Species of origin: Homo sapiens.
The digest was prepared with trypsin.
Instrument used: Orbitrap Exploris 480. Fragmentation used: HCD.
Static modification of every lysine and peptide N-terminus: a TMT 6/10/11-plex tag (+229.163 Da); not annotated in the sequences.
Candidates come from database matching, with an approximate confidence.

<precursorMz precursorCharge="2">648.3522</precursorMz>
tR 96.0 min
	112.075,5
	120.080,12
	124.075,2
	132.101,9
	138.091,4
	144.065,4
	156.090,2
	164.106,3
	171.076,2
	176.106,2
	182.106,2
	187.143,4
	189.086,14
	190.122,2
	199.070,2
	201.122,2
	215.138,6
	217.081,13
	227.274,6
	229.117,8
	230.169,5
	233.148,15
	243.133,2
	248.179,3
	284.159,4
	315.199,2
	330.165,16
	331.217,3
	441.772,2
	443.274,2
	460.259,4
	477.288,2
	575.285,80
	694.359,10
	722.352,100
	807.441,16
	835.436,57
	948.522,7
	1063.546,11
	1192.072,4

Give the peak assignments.
132.101: y1 +L
233.148: y2 +T
331.217: b1 +T
460.259: b2 +E
575.285: b3 +D
722.352: b4 +F
835.436: b5 +I
948.522: b6 +I
1063.546: b7 +D
215.138: y2-H2O
330.165: y3-H2O
694.359: a4
807.441: a5
189.086: int(DT-CO)
199.070: int(DT-H2O)
201.122: int(ID-CO)
217.081: int(DT)
229.117: int(ID)
120.080: immonium F
230.169: tag ion

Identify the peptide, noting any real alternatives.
{"TEDFIIDTL": "99%"}